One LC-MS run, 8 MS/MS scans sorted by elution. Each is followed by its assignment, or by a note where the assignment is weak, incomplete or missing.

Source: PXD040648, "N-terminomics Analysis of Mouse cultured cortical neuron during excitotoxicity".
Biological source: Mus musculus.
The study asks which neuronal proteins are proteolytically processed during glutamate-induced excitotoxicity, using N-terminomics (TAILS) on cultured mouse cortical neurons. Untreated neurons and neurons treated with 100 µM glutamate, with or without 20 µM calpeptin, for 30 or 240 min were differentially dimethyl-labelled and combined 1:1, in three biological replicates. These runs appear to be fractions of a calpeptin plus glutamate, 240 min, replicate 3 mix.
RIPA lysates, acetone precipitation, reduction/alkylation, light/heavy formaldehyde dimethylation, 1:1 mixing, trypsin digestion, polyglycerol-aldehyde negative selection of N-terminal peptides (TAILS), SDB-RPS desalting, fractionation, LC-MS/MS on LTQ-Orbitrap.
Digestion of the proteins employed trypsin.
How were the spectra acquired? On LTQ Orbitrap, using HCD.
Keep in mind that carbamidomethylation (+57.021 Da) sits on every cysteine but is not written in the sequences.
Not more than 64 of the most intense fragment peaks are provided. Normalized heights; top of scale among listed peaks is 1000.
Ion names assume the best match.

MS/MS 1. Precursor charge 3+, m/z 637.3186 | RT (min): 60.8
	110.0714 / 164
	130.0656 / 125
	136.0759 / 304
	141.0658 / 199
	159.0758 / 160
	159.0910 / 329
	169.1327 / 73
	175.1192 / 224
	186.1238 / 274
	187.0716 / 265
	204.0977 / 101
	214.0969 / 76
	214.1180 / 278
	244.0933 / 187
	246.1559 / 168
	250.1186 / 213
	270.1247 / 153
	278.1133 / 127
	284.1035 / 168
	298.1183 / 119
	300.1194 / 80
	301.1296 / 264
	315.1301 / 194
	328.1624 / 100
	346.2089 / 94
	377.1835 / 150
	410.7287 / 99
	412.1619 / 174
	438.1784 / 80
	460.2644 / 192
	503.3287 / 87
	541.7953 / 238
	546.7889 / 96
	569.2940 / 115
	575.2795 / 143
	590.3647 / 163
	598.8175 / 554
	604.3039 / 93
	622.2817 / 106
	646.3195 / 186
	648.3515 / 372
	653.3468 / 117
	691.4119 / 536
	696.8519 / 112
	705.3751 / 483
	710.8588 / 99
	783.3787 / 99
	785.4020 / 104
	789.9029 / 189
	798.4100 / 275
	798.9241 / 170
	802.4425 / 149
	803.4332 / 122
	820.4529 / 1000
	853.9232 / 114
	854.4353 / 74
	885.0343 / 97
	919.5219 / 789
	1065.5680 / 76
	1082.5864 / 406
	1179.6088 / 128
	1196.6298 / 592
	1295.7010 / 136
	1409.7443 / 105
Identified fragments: immonium Y = 136.0759, a2 = 159.0758, immonium W = 159.0910, y1 = 175.1192, NV-CO internal = 186.1238, b2 = 187.0716, NV internal = 214.1180, DQ internal = 244.0933, NY-CO internal = 250.1186, NY internal = 278.1133, WN internal = 301.1296, b3 = 315.1301, NVN internal = 328.1624, y6++ = 346.2089, VNY internal = 377.1835, y7++ = 410.7287, y8++ = 460.2644, y4 = 503.3287, y9++ = 541.7953, y5 = 590.3647, y10++ = 598.8175, y11++ = 648.3515, y6 = 691.4119, y12++ = 705.3751, y13-NH3++ = 789.9029, y13++ = 798.4100, y7-H2O = 802.4425, y7-NH3 = 803.4332, y7 = 820.4529, y14-NH3++ = 853.9232, y8 = 919.5219, y9-NH3 = 1065.5680, y9 = 1082.5864, y10-NH3 = 1179.6088, y10 = 1196.6298, y11 = 1295.7010, y12 = 1409.7443
Peptide: ADQWNVNYVETSAK(+28.03)TR
Match probability: 85%
Alternatives: something unlisted (15%)
Mods: dimethylation on K14; Calculated monoisotopic mass: 1908.9330 Da; Precursor error: +0.5 ppm

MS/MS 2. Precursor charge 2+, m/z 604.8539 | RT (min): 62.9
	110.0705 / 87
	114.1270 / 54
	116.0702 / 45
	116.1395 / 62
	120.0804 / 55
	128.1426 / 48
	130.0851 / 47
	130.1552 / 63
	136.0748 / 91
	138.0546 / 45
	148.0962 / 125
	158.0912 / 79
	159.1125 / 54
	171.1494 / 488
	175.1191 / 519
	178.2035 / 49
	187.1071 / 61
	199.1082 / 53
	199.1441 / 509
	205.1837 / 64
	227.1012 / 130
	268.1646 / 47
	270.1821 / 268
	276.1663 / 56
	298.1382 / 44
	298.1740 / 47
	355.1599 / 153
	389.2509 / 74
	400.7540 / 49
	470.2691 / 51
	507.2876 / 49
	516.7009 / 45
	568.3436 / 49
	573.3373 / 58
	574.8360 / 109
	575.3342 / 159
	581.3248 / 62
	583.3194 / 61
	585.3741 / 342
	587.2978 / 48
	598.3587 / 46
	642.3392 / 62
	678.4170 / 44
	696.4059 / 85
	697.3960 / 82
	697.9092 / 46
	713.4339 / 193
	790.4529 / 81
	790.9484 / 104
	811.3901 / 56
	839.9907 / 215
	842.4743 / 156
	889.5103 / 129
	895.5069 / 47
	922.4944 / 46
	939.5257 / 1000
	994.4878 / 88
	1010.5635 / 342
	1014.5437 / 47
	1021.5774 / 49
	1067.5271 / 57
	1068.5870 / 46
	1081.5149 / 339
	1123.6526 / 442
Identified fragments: y1-NH3 = 158.0912, a2 = 171.1494, y1 = 175.1191, PE-CO internal = 199.1082, b2 = 199.1441, PE internal = 227.1012, b3 = 270.1821, APE internal = 298.1382, PVT internal = 298.1740, PEQ internal = 355.1599, y3 = 389.2509, y8++ = 470.2691, y5-NH3 = 568.3436, y5 = 585.3741, y6-NH3 = 696.4059, y6 = 713.4339, y7 = 842.4743, y8-NH3 = 922.4944, y8 = 939.5257, y9 = 1010.5635, y10 = 1123.6526
Peptide: (+28.03)-GLAPEQPVTLR
Match probability: 90%
Mods: dimethylation on the N-terminus; Calculated monoisotopic mass: 1207.6925 Da; Precursor error: +0.6 ppm

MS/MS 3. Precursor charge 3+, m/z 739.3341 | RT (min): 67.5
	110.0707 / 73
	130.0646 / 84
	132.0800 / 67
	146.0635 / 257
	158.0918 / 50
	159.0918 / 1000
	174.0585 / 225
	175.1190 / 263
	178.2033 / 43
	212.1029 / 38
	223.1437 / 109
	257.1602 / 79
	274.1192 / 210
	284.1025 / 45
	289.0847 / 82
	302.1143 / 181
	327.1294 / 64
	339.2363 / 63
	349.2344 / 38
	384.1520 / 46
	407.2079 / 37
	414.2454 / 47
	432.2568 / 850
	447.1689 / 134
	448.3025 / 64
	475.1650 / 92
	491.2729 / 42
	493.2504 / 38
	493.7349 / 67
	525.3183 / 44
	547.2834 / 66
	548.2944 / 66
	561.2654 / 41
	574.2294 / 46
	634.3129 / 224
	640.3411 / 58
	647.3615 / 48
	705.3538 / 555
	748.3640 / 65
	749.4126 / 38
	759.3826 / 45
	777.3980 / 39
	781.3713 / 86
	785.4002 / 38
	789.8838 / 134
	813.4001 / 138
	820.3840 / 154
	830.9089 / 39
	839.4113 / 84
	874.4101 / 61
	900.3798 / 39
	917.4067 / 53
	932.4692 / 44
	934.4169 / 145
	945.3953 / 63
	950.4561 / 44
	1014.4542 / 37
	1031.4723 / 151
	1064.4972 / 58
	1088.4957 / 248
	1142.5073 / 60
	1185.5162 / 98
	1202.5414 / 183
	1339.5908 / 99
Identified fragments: immonium H = 110.0707, y1-NH3 = 158.0918, immonium W = 159.0918, y1 = 175.1190, PN internal = 212.1029, y2-NH3 = 257.1602, DW-CO internal = 274.1192, DW internal = 302.1143, PND internal = 327.1294, GPND internal = 384.1520, y4-H2O = 414.2454, y4 = 432.2568, y5 = 547.2834, y6 = 634.3129, y7 = 705.3538, b6-CH4SO = 813.4001, y8 = 820.3840, y9 = 934.4169, b7-CH4SO = 950.4561, b7 = 1014.4542, y10 = 1031.4723, b8-CH4SO = 1064.4972, y11 = 1088.4957, b9 = 1185.5162, y12 = 1202.5414, y13 = 1339.5908
Peptide: MDWVM(+15.99)K(+70.04)HNGPNDASDGTVR
Match probability: 75%
Alternatives: M(+15.99)DWVMK(+70.04)HNGPNDASDGTVR (15%)
These differ only in where the modification sits.

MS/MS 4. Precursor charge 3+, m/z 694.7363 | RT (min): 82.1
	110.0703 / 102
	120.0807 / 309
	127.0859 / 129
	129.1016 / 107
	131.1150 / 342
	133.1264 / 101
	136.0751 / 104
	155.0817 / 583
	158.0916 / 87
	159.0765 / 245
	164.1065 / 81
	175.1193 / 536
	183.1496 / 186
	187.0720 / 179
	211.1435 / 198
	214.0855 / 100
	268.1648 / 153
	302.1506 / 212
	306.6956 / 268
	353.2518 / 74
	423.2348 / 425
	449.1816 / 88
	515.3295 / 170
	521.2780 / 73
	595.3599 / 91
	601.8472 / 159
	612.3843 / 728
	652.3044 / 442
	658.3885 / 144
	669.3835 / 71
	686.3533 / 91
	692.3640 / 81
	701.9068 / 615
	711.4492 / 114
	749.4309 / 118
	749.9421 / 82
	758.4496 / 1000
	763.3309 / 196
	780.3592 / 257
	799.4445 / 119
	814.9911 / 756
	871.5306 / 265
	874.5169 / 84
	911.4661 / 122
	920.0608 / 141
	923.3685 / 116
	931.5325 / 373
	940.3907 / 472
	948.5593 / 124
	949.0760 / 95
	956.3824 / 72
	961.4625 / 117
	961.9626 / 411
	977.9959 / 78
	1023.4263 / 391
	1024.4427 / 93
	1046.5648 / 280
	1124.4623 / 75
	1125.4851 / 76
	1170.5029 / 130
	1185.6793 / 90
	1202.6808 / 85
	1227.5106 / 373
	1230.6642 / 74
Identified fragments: GP-CO internal = 127.0859, immonium Y = 136.0751, GP internal = 155.0817, y1-NH3 = 158.0916, a2 = 159.0765, y1 = 175.1193, PL-CO internal = 183.1496, b2 = 187.0720, PL internal = 211.1435, GPL internal = 268.1648, y5++ = 306.6956, y4 = 515.3295, y5-NH3 = 595.3599, y10++ = 601.8472, y5 = 612.3843, y11++ = 658.3885, y12++ = 701.9068, y6 = 711.4492, y13-NH3++ = 749.9421, y13++ = 758.4496, y14++ = 814.9911, y15++ = 871.5306, y7 = 874.5169, y16++ = 920.0608, y8 = 931.5325, y17++ = 948.5593, y9 = 1046.5648, y10 = 1202.6808
Peptide: DAGPLLISLK(+28.03)DGYVPPK(+28.03)SR
Match probability: 90%
Mods: dimethylation on K10 and dimethylation on K17; Calculated monoisotopic mass: 2081.1885 Da; Precursor error: -0.7 ppm

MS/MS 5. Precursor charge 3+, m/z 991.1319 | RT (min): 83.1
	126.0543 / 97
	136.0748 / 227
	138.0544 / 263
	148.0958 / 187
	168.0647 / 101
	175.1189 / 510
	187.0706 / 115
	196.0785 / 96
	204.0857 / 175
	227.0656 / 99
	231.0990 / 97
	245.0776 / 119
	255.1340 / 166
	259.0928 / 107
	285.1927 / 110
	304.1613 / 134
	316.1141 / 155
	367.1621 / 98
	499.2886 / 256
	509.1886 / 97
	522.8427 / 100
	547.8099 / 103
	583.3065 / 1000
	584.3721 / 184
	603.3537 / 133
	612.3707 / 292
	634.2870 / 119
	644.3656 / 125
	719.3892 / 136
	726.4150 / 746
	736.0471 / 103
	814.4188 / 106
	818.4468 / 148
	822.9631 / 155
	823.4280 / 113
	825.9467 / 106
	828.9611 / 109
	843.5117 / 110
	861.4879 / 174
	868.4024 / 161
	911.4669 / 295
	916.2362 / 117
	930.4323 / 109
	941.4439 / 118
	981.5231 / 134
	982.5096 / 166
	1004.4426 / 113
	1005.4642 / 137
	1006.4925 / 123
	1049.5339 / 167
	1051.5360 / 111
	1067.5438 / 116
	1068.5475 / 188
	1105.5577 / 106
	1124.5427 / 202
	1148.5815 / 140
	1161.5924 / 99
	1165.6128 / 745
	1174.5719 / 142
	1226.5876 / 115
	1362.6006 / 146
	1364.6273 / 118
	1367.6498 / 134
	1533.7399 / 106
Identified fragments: immonium Y = 136.0748, y1 = 175.1189, AD internal = 187.0706, ED-H2O internal = 227.0656, ED internal = 245.0776, b2-NH3 = 255.1340, K(+28.03)Q internal = 285.1927, y2 = 304.1613, b4 = 499.2886, y9++ = 583.3065, PSYVK(+28.03) internal = 603.3537, b5 = 612.3707, y5 = 719.3892, b6 = 726.4150, y6 = 818.4468, y7 = 981.5231, b9-H2O = 1049.5339, y8-NH3 = 1051.5360, b9 = 1067.5438, y8 = 1068.5475, b10 = 1124.5427, y9-NH3 = 1148.5815, y9 = 1165.6128, y11 = 1367.6498
Peptide: DK(+28.03)LNINPEDGMADYSDPSYVK(+28.03)QMER
Match probability: 85%
Alternatives: something unlisted (15%)
Mods: dimethylation on K2 and dimethylation on K21; Calculated monoisotopic mass: 2970.3739 Da; Precursor error: -0.0 ppm

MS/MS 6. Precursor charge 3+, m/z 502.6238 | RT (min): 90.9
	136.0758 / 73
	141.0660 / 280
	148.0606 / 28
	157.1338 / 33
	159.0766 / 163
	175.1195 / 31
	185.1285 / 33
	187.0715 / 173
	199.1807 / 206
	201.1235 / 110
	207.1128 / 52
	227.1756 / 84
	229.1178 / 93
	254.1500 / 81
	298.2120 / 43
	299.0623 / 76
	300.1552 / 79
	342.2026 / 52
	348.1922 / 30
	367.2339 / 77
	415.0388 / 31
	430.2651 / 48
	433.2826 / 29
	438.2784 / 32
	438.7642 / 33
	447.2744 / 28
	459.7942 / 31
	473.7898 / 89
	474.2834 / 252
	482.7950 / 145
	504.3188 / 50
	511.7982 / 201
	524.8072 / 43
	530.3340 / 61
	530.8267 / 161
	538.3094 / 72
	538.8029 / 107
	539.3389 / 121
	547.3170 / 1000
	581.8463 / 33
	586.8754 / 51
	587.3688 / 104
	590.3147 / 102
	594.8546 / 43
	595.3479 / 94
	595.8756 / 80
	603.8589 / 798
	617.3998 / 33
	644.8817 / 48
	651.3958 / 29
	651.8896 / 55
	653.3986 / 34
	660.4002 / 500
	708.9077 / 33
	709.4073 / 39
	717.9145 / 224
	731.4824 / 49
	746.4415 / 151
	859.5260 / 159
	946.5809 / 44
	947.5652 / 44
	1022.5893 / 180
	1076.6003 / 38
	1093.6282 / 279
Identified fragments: immonium Y = 136.0758, y1 = 148.0606, IA-CO internal = 157.1338, a2 = 159.0766, IA internal = 185.1285, b2 = 187.0715, LI-CO internal = 199.1807, DL-CO internal = 201.1235, LI internal = 227.1756, DL internal = 229.1178, LIA internal = 298.2120, b3 = 300.1552, DLI internal = 342.2026, IAY internal = 348.1922, y7++ = 430.2651, YLK(+28.03) internal = 433.2826, AYLK(+28.03) internal = 504.3188, y8++ = 511.7982, y9-H2O++ = 538.3094, y9-NH3++ = 538.8029, y9++ = 547.3170, y5 = 590.3147, y10-H2O++ = 594.8546, y10-NH3++ = 595.3479, y10++ = 603.8589, y11-H2O++ = 651.3958, y11-NH3++ = 651.8896, y11++ = 660.4002, y12-H2O++ = 708.9077, y12-NH3++ = 709.4073, y12++ = 717.9145, y6 = 746.4415, y7 = 859.5260, y8 = 1022.5893, y9-NH3 = 1076.6003, y9 = 1093.6282
Peptide: ADLIAYLK(+28.03)K(+28.03)ATNE
Match probability: 90%
Mods: dimethylation on K8 and dimethylation on K9; Calculated monoisotopic mass: 1504.8501 Da; Precursor error: -0.3 ppm

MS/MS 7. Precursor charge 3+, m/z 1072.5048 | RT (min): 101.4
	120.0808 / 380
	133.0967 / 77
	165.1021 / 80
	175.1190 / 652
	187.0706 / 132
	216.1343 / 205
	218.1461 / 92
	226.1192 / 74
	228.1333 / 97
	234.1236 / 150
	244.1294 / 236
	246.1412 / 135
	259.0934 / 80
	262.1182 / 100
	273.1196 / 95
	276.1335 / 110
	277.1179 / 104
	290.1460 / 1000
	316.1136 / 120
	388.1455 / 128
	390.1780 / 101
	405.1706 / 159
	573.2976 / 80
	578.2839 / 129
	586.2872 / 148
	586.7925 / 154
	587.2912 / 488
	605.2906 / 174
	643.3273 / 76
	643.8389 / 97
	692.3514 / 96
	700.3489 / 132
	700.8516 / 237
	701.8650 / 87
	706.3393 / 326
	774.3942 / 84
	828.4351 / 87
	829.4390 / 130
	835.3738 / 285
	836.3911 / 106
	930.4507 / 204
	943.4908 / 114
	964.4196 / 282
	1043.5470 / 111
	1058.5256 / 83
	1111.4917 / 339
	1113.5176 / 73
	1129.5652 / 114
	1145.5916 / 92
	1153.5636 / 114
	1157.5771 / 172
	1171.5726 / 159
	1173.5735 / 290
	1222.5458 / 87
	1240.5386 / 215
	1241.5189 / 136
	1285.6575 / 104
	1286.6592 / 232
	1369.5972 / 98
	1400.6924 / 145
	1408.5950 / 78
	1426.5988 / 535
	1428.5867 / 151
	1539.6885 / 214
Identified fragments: immonium F = 120.0808, y1 = 175.1190, GE internal = 187.0706, IN internal = 228.1333, NF-CO internal = 234.1236, EE internal = 259.0934, NF internal = 262.1182, y2-NH3 = 273.1196, FQ internal = 276.1335, EF internal = 277.1179, y2 = 290.1460, GEE internal = 316.1136, y3-NH3 = 388.1455, NFQ internal = 390.1780, y3 = 405.1706, y5 = 605.2906, b11-H2O++ = 692.3514, y6 = 706.3393, y7 = 835.3738, y8 = 964.4196, y9 = 1111.4917, b9-NH3 = 1157.5771, y10-H2O = 1222.5458, y10 = 1240.5386, y11 = 1369.5972, y12-H2O = 1408.5950, y12 = 1426.5988, y13 = 1539.6885
Peptide: (+32.06)-TQCTFK(+32.06)NTEINFQLGEEFEETSIDDR
Match probability: 40%
Alternatives: something unlisted (60%)

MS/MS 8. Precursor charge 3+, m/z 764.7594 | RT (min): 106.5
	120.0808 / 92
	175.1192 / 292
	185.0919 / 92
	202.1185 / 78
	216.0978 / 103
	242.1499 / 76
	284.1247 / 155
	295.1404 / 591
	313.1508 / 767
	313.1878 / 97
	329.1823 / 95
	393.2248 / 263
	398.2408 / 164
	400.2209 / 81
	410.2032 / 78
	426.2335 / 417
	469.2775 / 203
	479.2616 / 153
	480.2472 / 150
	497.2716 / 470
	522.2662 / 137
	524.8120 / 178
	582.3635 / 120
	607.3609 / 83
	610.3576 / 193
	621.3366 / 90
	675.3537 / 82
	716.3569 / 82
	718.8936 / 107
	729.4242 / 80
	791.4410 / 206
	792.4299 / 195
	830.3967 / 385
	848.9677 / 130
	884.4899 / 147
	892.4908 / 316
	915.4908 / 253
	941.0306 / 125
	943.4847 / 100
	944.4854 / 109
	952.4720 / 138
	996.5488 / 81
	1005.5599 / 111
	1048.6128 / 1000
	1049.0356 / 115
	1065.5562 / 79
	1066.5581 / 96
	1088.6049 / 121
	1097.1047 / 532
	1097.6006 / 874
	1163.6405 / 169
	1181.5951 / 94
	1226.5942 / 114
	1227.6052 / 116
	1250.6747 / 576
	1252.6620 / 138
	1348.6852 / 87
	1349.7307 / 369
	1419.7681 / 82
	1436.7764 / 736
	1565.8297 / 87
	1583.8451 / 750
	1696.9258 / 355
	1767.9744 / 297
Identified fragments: immonium F = 120.0808, y1 = 175.1192, PS internal = 185.0919, SQ internal = 216.0978, QL internal = 242.1499, PSQ-H2O internal = 295.1404, PSQ internal = 313.1508, QLA internal = 313.1878, SQL internal = 329.1823, y3 = 393.2248, SQLA internal = 400.2209, PSQL internal = 426.2335, PSQLA internal = 497.2716, y4 = 522.2662, y9++ = 524.8120, PSQLAL internal = 610.3576, y5 = 621.3366, y13++ = 718.8936, y7 = 791.4410, y14++ = 792.4299, y15++ = 848.9677, y16++ = 884.4899, y8 = 892.4908, y17++ = 941.0306, y18-NH3++ = 996.5488, y9 = 1048.6128, y20++ = 1097.1047, y20++ iso1 = 1097.6006, y10 = 1163.6405, y11 = 1250.6747, y12 = 1349.7307, y13 = 1436.7764, y14-H2O = 1565.8297, y14 = 1583.8451, y15 = 1696.9258, y16 = 1767.9744
Peptide: (+28.03)-APSQLALFSVSDK(+28.03)TGLVEFAR
Match probability: 90%
Mods: dimethylation on the N-terminus and dimethylation on K13; Calculated monoisotopic mass: 2291.2525 Da; Precursor error: +1.7 ppm